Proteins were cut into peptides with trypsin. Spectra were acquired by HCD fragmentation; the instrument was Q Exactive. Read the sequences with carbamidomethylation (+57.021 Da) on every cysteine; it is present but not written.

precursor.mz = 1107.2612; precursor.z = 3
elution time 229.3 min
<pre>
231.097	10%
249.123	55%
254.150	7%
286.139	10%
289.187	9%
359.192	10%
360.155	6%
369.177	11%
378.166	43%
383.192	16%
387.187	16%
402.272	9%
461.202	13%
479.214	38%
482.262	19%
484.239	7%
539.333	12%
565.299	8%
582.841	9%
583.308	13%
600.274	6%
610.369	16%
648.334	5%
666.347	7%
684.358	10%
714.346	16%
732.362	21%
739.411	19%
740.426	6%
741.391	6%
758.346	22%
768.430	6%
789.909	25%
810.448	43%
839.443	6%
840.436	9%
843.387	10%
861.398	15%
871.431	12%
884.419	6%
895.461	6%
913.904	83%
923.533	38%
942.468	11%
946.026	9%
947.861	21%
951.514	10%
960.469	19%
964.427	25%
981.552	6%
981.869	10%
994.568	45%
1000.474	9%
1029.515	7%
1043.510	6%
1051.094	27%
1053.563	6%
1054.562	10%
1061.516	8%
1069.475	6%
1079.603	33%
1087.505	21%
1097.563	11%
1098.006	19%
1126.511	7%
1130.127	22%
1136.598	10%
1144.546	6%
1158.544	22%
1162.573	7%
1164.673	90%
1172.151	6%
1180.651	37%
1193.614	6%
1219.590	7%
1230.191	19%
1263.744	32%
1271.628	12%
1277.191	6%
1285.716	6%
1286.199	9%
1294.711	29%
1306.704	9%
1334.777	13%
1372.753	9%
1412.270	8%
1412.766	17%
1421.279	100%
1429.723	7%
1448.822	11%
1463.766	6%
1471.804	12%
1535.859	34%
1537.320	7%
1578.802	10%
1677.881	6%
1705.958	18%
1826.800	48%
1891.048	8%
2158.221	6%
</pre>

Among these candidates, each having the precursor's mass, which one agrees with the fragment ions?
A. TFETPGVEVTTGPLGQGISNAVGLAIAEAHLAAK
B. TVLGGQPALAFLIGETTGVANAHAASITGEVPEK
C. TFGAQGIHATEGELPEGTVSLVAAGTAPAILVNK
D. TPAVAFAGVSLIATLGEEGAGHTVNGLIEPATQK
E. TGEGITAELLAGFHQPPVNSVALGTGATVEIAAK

Which one? A, TFETPGVEVTTGPLGQGISNAVGLAIAEAHLAAK. Matching the b and y ions to the spectrum gives 37 for A, 0 for B, 1 for C, 0 for D and 2 for E.

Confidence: 0.99
Matched peaks: 289.187 y3+, 402.272 y4+, 539.333 y5+, 610.369 y6+, 739.411 y7+, 810.448 y8+, 923.533 y9+, 994.568 y10+, 1164.673 y12+, 582.841 y12++, 1263.744 y13+, 1334.777 y14+, 1448.822 y15+, 1535.859 y16+, 768.430 y16++, 1705.958 y18+, 1891.048 y20+, 946.026 y20++, 1051.094 y22++, 1079.603 y23++, 1130.127 y24++, 1180.651 y25++, 1230.191 y26++, 1294.711 y27++, 1372.753 y29++, 1421.279 y30++, 1471.804 y31++, 249.123 b2+, 378.166 b3+, 479.214 b4+, 732.362 b7+, 861.398 b8+, 960.469 b9+, 1061.516 b10+, 1162.573 b11+, 1219.590 b12+, 1429.723 b14+, 1286.199 y27-NH3++, 1412.270 y30-H2O++, 1412.766 y30-NH3++, 360.155 b3-H2O+, 461.202 b4-H2O+, 714.346 b7-H2O+, 843.387 b8-H2O+, 1043.510 b10-H2O+, 1144.546 b11-H2O+, 1578.802 b33-NH3++, 231.097 internal-ET, 254.150 internal-PGV, 286.139 internal-GVE, 359.192 internal-VTTG, 383.192 internal-PGVE, 482.262 internal-PGVEV, 583.308 internal-PGVEVT